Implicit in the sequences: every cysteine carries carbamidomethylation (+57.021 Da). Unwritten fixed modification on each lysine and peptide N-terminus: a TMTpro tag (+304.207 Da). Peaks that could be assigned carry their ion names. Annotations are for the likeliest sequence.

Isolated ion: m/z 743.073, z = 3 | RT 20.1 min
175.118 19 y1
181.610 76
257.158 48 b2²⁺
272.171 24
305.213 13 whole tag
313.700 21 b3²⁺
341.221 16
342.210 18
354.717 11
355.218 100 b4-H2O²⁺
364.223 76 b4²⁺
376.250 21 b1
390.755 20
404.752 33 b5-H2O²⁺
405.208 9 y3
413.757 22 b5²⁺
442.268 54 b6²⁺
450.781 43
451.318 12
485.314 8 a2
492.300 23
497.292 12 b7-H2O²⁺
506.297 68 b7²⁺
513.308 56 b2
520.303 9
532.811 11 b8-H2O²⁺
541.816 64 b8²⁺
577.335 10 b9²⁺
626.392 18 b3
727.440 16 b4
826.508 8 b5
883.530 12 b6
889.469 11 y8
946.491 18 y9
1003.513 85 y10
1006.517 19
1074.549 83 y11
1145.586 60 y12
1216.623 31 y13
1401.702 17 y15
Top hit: AHLTVGQAAAGGSGNLLTER - confident, 99%
Modifications: only the fixed ones
Formula: C88[13C]7H160N28[15N]2O31
Bond coverage: 14 of 19
Residues the ladder does not order: S13-L17, T18-E19

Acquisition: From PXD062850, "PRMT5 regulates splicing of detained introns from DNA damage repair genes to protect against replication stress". The sample analysed here came from Homo sapiens. Experimental condition: material: Merkel cell carcinoma cells. Enzyme used for proteolysis: trypsin. Precursors were fragmented using HCD; instrument: Orbitrap Eclipse.